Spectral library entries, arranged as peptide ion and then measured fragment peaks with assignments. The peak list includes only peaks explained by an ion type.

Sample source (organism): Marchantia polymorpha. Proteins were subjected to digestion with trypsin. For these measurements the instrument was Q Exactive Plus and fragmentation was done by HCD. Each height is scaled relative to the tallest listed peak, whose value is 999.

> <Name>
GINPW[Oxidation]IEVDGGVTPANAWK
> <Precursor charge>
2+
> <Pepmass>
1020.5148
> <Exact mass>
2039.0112
#mass	INTENSITY	ion
129.102	106	y1-H2O
130.086	88	y1-NH3
143.117	224	a2
147.112	243	y1
159.092	125	imm W
171.112	209	b2
272.139	197	PW[Oxidation]-CO internal
285.154	205	b3
300.133	813	PW[Oxidation] internal
333.191	260	y2
354.175	114	PANA internal
382.208	101	b4
404.227	135	y3
413.216	464	PW[Oxidation]I internal
414.172	169	NPW[Oxidation] internal
518.269	140	y4
527.260	157	INPW[Oxidation] internal
542.259	324	PW[Oxidation]IE internal
567.252	170	b5-NH3
584.277	188	b5
641.328	158	PW[Oxidation]IEV internal
680.338	257	b6-NH3
686.359	999	y6
697.366	248	b6
756.354	215	PW[Oxidation]IEVD internal
787.407	497	y7
826.404	151	b7
878.434	862	y16^2
886.476	87	y8
925.476	123	b8
943.499	175	y9
1000.518	617	y10
1115.542	738	y11
1214.611	478	y12
1325.646	124	y13-H2O
1343.652	956	y13
1456.738	420	y14
1755.874	142	y16
Conf.: 90%

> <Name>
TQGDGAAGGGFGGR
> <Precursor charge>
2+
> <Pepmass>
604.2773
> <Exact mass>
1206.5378
#mass	INTENSITY	ion
101.071	37	imm Q
158.093	18	y1-NH3
175.119	75	y1
186.087	49	QG internal
202.118	71	a2
212.103	79	b2-H2O
213.087	32	b2-NH3
230.113	551	b2
232.141	22	y2
269.125	30	b3-H2O
287.135	78	b3
289.163	53	y3
301.116	39	QGD internal
384.149	43	b4-H2O
385.136	23	b4-NH3
402.162	54	b4
441.175	28	b5-H2O
493.253	52	y5
512.208	49	b6-H2O
513.196	22	b6-NH3
544.746	102	y13-H2O^2
550.275	103	y6
553.754	21	y13^2
583.249	19	b7-H2O
607.294	477	y7
678.331	509	y8
749.368	117	y9
806.390	427	y10
921.418	153	y11
960.421	58	y12-H2O
978.437	999	y12
1089.470	50	y13-NH3
Conf.: 99%

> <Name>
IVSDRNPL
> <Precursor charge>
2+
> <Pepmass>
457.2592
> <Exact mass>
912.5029
#mass	INTENSITY	ion
185.165	669	a2
212.104	23	NP internal
213.160	165	b2
229.154	92	y2
359.166	40	SDR internal
473.210	64	SDRN internal
499.299	69	y4
614.325	36	y5
684.335	27	y6-NH3
685.361	73	b6
701.357	999	y6
782.417	23	b7
800.426	240	y7
Conf.: 99%